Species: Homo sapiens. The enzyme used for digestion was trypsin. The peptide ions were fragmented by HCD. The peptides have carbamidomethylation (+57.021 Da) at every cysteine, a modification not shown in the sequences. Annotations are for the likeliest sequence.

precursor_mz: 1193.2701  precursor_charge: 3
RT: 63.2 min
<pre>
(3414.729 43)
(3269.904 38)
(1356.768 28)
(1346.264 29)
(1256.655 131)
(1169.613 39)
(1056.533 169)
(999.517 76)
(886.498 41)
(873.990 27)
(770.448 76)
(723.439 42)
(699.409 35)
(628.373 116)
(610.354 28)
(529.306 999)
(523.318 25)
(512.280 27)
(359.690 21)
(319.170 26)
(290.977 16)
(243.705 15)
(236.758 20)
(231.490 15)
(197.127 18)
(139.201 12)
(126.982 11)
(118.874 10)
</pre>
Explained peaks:
319.170 y3
529.306 y5
628.373 y6
699.409 y7
770.448 y8
999.517 y10
1056.533 y11
1256.655 y13
723.439 b8
886.498 b9
1169.613 b12
512.280 y5-NH3
197.127 int. PV
523.318 int. PVVGAV
Peptide: LSPVVGAVYGPELYAASSFQADVSLGNDAAVPLSGR - highly likely
Modifications: none
Monoisotopic mass: 3576.8100 Da
Precursor mass error: -6.0 ppm
Intensity explained: 85%